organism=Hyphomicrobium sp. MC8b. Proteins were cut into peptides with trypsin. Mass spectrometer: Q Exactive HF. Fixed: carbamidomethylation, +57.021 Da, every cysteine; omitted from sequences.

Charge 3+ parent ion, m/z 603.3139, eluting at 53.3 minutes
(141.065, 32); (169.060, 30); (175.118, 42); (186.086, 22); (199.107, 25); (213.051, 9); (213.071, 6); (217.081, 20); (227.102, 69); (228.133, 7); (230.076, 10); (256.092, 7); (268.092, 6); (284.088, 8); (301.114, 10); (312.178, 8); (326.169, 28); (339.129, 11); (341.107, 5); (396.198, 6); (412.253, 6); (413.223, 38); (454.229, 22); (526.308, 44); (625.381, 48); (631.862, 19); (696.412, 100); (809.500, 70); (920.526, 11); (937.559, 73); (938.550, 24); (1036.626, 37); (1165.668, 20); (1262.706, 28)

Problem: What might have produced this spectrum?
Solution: ANDTGSPEVQIAVLTHR (near certain)

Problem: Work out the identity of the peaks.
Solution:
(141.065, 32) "none"; (169.060, 30) "b2-NH3"; (175.118, 42) "y1"; (186.086, 22) "b2"; (199.107, 25) "PE-CO internal"; (213.051, 9) "none"; (213.071, 6) "none"; (217.081, 20) "DT internal"; (227.102, 69) "PE internal"; (228.133, 7) "VQ internal"; (230.076, 10) "ND internal"; (256.092, 7) "none"; (268.092, 6) "none"; (284.088, 8) "b3-NH3"; (301.114, 10) "b3"; (312.178, 8) "y2"; (326.169, 28) "PEV internal"; (339.129, 11) "none"; (341.107, 5) "none"; (396.198, 6) "y3-NH3"; (412.253, 6) "VQIA internal"; (413.223, 38) "y3"; (454.229, 22) "PEVQ internal"; (526.308, 44) "y4"; (625.381, 48) "y5"; (631.862, 19) "y11++"; (696.412, 100) "y6"; (809.500, 70) "y7"; (920.526, 11) "y8-NH3"; (937.559, 73) "y8"; (938.550, 24) "none"; (1036.626, 37) "y9"; (1165.668, 20) "y10"; (1262.706, 28) "y11"

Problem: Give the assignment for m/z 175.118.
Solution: Assignment for m/z 175.118: y1, i.e. the last residue (R), charge 1+.